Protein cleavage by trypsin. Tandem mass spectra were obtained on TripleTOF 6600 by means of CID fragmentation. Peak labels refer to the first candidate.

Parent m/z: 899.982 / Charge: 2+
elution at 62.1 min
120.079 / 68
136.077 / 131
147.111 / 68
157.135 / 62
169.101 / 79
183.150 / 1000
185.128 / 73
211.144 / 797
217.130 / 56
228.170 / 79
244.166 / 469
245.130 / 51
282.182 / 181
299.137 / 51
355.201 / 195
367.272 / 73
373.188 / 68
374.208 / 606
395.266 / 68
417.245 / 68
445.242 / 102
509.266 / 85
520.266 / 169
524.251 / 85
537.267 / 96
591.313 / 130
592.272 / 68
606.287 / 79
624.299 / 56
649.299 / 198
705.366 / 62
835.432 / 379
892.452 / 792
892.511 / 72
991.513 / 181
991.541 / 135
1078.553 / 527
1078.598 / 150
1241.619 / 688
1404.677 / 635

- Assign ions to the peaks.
  147.111	y1 +K
244.166	y2 +P
520.266	y4 +FE
591.313	y5 +A
835.432	y7 +PF
892.452	y8 +G
991.513	y9 +V
1078.553	y10 +S
1241.619	y11 +Y
1404.677	y12 +Y
185.128	b2 +LA
282.182	b3 +P
395.266	b4 +L
355.201	y3-H2O
157.135	a2
367.272	a4
183.150	internal PL-CO
211.144	internal PL
245.130	internal PF
373.188	internal GPFA
374.208	internal PLY
445.242	internal APLY
537.267	internal PLYY
592.272	internal PFAFE
624.299	internal PLYYS
120.079	imm(F)
136.077	imm(Y)

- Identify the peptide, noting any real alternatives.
  LAPLYYSVGPFAFEPK
How sure: 99%
Alternative assignments: -

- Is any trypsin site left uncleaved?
  No site was missed.